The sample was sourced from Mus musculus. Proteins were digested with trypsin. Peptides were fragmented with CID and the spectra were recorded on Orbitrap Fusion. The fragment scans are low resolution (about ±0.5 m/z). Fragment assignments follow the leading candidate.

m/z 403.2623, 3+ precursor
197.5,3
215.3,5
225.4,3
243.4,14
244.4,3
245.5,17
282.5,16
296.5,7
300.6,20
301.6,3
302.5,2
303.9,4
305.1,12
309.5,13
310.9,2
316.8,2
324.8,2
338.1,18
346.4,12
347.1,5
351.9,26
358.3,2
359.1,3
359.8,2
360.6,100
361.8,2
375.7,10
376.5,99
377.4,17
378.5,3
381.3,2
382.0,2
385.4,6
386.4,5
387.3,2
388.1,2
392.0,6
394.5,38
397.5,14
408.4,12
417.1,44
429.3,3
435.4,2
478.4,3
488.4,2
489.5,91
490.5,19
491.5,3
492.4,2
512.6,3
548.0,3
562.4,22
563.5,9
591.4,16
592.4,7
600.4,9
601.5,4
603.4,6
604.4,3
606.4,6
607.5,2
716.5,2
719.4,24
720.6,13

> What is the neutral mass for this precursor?
From (m/z − 1.00728) × 3 we get 1206.765 Da.

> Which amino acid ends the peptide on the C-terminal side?
Lysine, K.

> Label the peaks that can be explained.
376.5	y1 +K[TMT6plex]
489.5	y2 +I
245.5	y2++
309.5	y3++ +Q
716.5	y4 +V
512.6	y7++ +HLG
548.0	y8++ +A
435.4	b4
591.4	b6 +GV
719.4	b7 +Q
360.6	b7++
417.1	b8++ +I
600.4	y3-NH3
397.5	precursor-H2O+++
377.4	y1 isotope
490.5	y2 isotope
592.4	b6 isotope
601.5	y3-NH3 isotope
720.6	b7 isotope

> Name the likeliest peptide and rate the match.
LAHLGVQIK[TMT6plex]
Estimated confidence: 99%